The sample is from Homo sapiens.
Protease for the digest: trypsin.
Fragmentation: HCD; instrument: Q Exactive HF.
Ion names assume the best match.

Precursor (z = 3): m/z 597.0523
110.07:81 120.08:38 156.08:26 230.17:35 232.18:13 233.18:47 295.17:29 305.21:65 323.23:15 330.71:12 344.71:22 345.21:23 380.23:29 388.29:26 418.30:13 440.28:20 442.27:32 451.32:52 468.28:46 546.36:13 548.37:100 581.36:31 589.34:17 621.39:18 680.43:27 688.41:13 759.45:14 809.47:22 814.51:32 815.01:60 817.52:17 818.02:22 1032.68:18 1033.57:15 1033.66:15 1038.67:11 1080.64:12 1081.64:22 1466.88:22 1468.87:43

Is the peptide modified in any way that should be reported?
Yes. The peptide carries the following: a TMTpro tag on the N-terminus, a TMTpro tag on K5 and a TMTpro tag on K7.

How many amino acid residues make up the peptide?
7 residues in total.

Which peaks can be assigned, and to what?
305.21 intact tag; 440.28 a1; 451.32 y1; 468.28 b1; 546.36 y4-18^2; 548.37 y2; 581.36 b2; 621.39 b5^2; 680.43 b3; 809.47 b4

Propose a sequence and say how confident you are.
(tmtpro)-YLVEK(tmtpro)PK(tmtpro), probability 99%

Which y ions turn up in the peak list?
y1 and y2.

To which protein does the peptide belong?
Uncharacterized protein C1orf87 (C1orf87, Q8N0U7), residues 29 to 35; number of other genes with the same peptide: 1.